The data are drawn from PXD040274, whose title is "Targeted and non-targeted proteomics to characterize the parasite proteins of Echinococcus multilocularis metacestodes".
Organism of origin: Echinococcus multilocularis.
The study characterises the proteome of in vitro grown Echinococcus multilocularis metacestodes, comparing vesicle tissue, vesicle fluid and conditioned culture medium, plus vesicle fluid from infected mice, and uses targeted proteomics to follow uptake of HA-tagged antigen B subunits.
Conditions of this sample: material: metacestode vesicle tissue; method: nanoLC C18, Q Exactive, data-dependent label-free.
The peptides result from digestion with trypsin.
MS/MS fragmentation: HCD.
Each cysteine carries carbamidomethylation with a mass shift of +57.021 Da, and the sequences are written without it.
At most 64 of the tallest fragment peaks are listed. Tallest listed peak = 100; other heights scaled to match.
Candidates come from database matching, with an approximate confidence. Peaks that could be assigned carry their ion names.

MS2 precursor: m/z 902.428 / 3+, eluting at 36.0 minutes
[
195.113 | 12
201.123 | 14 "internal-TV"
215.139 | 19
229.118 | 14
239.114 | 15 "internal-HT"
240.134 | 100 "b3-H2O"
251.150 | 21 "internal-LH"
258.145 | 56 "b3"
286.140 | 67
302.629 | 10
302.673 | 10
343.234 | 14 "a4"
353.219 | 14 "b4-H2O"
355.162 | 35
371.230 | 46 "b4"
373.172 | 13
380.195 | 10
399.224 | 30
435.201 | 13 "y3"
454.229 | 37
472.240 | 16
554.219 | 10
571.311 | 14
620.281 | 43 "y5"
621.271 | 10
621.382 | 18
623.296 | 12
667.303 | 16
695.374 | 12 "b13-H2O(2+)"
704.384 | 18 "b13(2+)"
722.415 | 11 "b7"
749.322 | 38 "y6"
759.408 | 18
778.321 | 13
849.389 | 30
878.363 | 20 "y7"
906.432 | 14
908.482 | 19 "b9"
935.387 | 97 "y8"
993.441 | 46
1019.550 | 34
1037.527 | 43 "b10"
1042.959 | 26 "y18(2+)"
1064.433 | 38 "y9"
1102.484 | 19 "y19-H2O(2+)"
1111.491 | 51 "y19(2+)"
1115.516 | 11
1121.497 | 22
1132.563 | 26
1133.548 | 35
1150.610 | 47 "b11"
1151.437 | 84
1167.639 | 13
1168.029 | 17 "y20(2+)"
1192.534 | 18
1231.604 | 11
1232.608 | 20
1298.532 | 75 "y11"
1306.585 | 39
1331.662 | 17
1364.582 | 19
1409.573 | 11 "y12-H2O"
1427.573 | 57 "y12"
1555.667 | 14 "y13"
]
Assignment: GTVLLHTADELKEFSEGEEGQMER (confident)
Calculated mass: 2704.2650 Da
Backbone bonds with an ion: 16 of 23
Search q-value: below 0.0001
Protein's organism: Echinococcus multilocularis